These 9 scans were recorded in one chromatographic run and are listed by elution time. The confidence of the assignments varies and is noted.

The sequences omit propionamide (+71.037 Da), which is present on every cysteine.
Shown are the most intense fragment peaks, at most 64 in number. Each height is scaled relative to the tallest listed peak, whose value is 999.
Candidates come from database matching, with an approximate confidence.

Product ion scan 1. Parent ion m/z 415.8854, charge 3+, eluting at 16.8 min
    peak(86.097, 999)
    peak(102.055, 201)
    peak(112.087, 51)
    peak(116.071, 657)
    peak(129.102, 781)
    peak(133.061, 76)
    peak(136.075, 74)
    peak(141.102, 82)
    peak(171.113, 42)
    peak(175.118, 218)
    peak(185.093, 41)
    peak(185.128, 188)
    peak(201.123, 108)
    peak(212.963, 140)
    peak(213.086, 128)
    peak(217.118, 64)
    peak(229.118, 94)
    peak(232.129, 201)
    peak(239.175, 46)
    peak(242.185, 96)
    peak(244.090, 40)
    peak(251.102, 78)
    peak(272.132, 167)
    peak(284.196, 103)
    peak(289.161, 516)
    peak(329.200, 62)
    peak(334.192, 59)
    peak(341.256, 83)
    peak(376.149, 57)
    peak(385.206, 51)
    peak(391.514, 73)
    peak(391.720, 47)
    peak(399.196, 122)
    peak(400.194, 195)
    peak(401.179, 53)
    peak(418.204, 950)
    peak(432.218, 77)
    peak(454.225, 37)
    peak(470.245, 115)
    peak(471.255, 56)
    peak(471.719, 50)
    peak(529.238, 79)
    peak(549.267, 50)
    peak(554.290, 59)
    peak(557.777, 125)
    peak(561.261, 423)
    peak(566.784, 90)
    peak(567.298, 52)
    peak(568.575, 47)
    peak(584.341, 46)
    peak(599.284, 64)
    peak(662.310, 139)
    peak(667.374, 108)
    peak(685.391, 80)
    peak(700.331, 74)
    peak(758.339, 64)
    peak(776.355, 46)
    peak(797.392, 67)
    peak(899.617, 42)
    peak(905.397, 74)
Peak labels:
mz,ion
175.12,y1
289.16,y2
418.20,y3
561.26,y4
662.31,y5
776.36,y6
905.40,y7
566.78,y9 2+
242.19,b2
341.26,b3
584.34,b5
685.39,b6
272.13,y2-NH3
400.19,y3-H2O
401.18,y3-NH3
758.34,y6-H2O
557.78,y9-H2O 2+
667.37,b6-H2O
334.19,b6-H2O 2+
470.25,b8-H2O 2+
201.12,internal-VE-CO
229.12,internal-VE
244.09,internal-EN
471.26,internal-KVEN
86.10,imm. L/I
102.06,imm. E
112.09,imm. R-NH3
Likeliest peptide: IKVENTE(me)ENR
Match probability: 0.90
Competing matches: nothing close

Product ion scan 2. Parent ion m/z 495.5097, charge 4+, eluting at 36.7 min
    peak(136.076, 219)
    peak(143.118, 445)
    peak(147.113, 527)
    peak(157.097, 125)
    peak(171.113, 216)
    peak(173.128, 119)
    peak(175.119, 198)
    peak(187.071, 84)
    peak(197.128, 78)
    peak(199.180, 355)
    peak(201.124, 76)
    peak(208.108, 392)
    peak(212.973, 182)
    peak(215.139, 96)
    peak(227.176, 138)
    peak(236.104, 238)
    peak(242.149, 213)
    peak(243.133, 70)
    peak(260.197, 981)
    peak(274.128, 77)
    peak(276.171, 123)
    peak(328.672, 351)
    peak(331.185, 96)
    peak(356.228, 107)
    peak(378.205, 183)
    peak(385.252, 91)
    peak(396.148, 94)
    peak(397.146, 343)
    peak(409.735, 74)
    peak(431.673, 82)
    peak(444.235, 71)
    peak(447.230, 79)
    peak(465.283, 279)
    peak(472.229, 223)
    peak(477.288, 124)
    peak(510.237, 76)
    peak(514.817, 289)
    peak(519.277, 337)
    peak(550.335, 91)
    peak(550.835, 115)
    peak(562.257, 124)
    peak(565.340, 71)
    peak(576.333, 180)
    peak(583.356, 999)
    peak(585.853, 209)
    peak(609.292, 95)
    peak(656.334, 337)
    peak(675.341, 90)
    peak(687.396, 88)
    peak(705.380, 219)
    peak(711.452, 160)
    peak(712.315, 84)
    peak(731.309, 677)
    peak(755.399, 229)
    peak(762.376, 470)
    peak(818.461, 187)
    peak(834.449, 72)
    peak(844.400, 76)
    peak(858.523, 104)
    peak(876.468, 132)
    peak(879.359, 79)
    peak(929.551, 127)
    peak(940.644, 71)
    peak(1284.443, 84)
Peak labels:
mz,ion
175.12,y1
385.25,y3
583.36,y5
711.45,y6
356.23,y6 2+
858.52,y7
929.55,y8
465.28,y8 2+
514.82,y9 2+
550.34,y10 2+
585.85,y11 2+
879.36,b9
565.34,y5-H2O
274.13,b3-H2O
396.15,b8-NH3 2+
431.67,b9-NH3 2+
242.15,internal-AAV
550.84,y10 2+ M+1
Likeliest peptide: GPHSDQGEAAVAFKPTPLR isolated at M+1
Match probability: 0.99
Competing matches: nothing close

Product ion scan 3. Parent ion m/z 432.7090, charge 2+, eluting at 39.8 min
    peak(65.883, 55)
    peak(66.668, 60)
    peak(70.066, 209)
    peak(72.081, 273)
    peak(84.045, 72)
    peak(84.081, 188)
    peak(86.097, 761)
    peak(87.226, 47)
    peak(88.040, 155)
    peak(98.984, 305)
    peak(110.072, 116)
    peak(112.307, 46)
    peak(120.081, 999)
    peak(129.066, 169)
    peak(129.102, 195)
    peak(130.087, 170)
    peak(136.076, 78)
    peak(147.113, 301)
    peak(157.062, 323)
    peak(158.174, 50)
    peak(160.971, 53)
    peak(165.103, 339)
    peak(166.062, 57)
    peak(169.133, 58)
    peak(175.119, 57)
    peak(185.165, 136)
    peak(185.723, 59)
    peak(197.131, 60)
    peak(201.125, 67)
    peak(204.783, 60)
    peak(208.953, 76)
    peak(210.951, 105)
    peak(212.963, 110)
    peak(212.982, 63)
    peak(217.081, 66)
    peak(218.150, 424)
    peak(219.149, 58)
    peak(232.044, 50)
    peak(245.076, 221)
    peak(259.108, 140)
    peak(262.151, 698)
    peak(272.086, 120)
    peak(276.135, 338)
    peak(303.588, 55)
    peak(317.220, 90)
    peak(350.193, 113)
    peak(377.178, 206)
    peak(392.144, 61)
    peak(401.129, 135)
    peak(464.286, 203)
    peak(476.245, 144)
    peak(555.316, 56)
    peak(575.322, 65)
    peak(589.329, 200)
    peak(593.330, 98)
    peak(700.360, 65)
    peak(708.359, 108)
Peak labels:
mz,ion
147.11,y1
218.15,y2
317.22,y3
464.29,y4
593.33,y5
708.36,y6
157.06,b2
272.09,b3
401.13,b4
129.10,y1-H2O
130.09,y1-NH3
201.13,y2-NH3
575.32,y5-H2O
129.07,a2
392.14,internal-DEF
72.08,imm. V
84.05,imm. E-H2O
84.08,imm. K-NH3
88.04,imm. D
120.08,imm. F
Likeliest peptide: (fo)-GADEFVAK
Match probability: 0.90
Competing matches: nothing close

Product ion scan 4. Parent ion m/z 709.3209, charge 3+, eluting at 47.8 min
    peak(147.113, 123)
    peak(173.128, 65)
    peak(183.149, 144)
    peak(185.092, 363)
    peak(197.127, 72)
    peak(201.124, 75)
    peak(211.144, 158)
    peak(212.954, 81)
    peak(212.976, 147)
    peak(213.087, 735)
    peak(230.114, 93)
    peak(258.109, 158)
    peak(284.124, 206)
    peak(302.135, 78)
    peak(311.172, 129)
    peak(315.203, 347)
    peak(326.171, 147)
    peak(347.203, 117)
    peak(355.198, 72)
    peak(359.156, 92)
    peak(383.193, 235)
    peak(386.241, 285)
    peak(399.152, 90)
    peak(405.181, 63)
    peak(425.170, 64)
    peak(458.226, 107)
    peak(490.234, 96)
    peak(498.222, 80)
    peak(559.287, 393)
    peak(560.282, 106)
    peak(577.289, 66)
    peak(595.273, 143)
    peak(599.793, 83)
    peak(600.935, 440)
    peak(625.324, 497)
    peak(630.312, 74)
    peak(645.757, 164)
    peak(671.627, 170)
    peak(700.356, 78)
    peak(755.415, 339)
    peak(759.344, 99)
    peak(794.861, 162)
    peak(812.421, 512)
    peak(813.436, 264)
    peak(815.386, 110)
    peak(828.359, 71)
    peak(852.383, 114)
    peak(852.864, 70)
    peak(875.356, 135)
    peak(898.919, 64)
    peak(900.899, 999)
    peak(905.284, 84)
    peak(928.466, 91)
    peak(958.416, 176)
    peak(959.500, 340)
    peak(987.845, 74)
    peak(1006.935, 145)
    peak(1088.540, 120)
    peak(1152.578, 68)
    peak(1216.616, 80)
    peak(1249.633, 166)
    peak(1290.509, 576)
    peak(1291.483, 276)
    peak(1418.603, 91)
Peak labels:
mz,ion
147.11,y1
315.20,y3
386.24,y4
630.31,y6
1290.51,y11
645.76,y11 2+
1418.60,y12
759.34,y13 2+
794.86,y14 2+
852.38,y15 2+
900.90,y16 2+
600.94,y16 3+
958.42,y17 2+
1006.94,y18 2+
671.63,y18 3+
211.14,b2
326.17,b3
201.12,y2-NH3
183.15,a2
284.12,internal-PDA
383.19,internal-PDAV
399.15,internal-DPDA
425.17,internal-PDPD
595.27,internal-PDPDAV
Likeliest peptide: IPDPDAVKPDDW(diox)DEDAPAK
Match probability: 0.85
Competing matches: nothing close

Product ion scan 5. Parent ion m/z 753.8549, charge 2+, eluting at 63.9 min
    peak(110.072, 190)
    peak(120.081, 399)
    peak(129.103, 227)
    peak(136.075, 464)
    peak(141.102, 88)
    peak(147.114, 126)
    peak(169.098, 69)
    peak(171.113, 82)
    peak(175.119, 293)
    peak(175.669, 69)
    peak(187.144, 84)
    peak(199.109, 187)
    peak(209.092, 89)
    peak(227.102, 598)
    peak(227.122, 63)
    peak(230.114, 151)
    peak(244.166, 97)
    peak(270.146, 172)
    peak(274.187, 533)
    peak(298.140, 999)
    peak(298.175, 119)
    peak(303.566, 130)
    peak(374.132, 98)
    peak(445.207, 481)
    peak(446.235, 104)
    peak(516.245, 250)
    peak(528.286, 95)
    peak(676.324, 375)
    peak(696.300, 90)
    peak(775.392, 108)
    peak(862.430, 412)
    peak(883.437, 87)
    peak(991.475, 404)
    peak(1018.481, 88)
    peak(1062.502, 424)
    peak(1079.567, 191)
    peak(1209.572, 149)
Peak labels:
mz,ion
175.12,y1
274.19,y2
446.24,y4
676.32,y6
775.39,y7
862.43,y8
991.48,y9
1062.50,y10
1209.57,y11
227.10,b2
298.14,b3
445.21,b4
516.25,b5
209.09,b2-H2O
199.11,a2
270.15,a3
141.10,internal-PA-CO
169.10,internal-PA
120.08,imm. F
Likeliest peptide: (fo)-TPAFAESVTEGDVR
Match probability: 0.90
Competing matches: nothing close

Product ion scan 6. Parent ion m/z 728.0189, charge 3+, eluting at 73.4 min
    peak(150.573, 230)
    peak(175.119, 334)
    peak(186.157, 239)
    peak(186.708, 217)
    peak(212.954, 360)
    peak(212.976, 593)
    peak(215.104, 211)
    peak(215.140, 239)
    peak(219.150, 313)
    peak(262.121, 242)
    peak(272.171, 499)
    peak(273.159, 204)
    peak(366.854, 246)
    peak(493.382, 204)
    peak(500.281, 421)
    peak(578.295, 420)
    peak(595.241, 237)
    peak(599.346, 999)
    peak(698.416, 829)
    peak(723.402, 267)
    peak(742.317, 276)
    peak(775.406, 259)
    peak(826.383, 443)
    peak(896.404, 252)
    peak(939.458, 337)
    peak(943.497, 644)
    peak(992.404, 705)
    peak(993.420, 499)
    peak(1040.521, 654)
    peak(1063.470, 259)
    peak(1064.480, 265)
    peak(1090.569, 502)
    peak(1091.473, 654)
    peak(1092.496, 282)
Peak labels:
mz,ion
175.12,y1
272.17,y2
500.28,y4
599.35,y5
698.42,y6
943.50,y8
1090.57,y9
992.40,b8
1091.47,b9
742.32,b12 2+
1063.47,a9
1064.48,a9 M+1
Likeliest peptide: ARNDEYENVFNMVVEVPR isolated at M+1
Match probability: 0.90
Competing matches: nothing close

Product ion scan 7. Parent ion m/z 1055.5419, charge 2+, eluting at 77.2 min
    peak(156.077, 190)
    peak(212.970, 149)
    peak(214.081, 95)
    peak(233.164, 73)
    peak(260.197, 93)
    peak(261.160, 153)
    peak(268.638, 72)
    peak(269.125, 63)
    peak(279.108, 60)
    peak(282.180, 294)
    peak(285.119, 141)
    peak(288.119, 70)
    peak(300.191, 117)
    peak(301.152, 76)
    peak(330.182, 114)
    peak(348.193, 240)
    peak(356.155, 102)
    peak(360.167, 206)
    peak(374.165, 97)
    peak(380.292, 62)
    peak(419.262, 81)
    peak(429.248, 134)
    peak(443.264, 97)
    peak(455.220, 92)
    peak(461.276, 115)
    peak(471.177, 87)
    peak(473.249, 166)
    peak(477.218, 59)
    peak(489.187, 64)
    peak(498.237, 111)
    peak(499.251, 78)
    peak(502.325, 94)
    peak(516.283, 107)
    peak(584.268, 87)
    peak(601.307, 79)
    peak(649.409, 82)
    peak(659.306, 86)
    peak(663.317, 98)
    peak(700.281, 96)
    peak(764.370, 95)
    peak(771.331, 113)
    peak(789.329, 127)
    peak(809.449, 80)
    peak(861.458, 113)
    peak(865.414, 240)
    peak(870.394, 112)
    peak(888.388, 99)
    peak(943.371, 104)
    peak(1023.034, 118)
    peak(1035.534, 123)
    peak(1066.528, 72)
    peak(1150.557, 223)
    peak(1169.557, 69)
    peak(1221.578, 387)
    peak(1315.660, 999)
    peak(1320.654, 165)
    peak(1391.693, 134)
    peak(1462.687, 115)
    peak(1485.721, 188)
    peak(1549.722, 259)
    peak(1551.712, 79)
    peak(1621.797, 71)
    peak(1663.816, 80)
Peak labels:
mz,ion
260.20,y2
502.33,y4
861.46,y7
1315.66,y11
1462.69,y12
1549.72,y13
300.19,b3
1485.72,y13-CH4SO
282.18,b3-H2O
429.25,b4-H2O
1023.03,precursor-CH4SO 2+
330.18,internal-SIF-H2O
348.19,internal-SIF
461.28,internal-SIFL
Likeliest peptide: VSIFLSM(ox)PDEIETEEIIK isolated at M+1
Match probability: 0.90
Competing matches: nothing close

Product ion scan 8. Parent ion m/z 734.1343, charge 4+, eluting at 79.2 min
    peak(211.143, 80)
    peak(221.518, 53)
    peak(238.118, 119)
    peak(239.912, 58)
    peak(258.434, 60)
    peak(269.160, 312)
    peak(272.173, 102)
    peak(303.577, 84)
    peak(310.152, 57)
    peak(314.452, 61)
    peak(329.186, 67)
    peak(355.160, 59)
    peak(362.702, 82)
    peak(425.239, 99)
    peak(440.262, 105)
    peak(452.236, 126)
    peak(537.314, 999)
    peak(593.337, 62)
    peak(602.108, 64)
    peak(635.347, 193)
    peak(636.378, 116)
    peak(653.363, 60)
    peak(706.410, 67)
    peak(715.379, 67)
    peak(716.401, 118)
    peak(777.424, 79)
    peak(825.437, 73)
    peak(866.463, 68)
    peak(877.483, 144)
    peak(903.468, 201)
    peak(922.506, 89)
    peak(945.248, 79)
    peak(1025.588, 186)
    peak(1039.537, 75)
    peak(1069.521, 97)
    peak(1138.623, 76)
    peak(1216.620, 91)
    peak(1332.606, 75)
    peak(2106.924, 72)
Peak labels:
mz,ion
272.17,y2
440.26,y4
537.31,y5
269.16,y5 2+
636.38,y6
1216.62,y11
866.46,b11
777.42,b10-H2O
211.14,internal-PL
425.24,internal-PLVD
Likeliest peptide: AAPVAAAATAATPASAPLVDFGNDFVPPAPR
Match probability: 0.60
Competing matches: nothing close

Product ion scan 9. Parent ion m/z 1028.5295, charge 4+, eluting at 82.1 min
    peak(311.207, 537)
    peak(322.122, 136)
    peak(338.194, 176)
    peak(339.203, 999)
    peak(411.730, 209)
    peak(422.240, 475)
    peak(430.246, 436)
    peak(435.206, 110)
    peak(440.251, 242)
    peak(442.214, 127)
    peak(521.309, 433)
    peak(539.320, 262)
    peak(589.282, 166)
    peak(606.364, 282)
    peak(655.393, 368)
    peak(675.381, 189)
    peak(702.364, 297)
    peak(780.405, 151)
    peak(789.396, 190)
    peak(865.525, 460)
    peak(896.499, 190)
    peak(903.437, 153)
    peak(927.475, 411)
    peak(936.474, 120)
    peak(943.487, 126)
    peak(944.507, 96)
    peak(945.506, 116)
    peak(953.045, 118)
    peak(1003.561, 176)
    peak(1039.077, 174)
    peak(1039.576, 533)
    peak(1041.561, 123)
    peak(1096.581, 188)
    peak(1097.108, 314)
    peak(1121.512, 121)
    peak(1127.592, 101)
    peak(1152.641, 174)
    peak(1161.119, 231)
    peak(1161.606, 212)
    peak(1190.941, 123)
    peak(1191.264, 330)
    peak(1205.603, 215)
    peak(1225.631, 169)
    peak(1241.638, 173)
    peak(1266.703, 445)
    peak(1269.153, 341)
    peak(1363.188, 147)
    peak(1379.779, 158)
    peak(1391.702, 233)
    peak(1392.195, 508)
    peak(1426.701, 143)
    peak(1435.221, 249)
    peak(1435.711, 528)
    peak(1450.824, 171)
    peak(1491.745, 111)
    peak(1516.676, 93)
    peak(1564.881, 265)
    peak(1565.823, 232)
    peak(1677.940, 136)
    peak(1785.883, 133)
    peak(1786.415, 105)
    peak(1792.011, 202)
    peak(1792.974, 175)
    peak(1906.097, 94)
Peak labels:
mz,ion
430.25,y3
655.39,y5
865.53,y7
1039.58,y8
1152.64,y9
1266.70,y10
1379.78,y11
1450.82,y12
1564.88,y13
1677.94,y14
1792.01,y15
896.50,y15 2+
953.05,y16 2+
1003.56,y17 2+
1039.08,y18 2+
1096.58,y19 2+
1161.12,y20 2+
1225.63,y21 2+
1269.15,y22 2+
1363.19,y24 2+
1391.70,y25 2+
1435.22,y26 2+
1491.75,y27 2+
1785.88,y32 2+
1190.94,y32 3+
440.25,b5
539.32,b6
1127.59,b11
1426.70,y26-NH3 2+
422.24,b5-H2O
521.31,b6-H2O
675.38,b8-H2O
322.12,internal-CF
339.20,internal-VPAA
435.21,internal-ICF
442.21,internal-PGIC
589.28,internal-PGICF
702.36,internal-PGICFL
1392.20,y25 2+ M+1
1435.71,y26 2+ M+1
Likeliest peptide: TVPAAVPGICFLSGGMSEEDATLNLNAINLCPLPKPWK isolated at M+2
Match probability: 0.99
Competing matches: nothing close

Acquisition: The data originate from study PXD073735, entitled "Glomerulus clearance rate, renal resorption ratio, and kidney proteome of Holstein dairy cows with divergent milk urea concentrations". Material from Bos taurus was analysed. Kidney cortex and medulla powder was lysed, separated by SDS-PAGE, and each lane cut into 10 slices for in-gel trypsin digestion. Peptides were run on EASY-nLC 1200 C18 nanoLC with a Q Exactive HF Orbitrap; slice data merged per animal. Proteins were digested with trypsin. The experiment used Q Exactive HF as its mass spectrometer.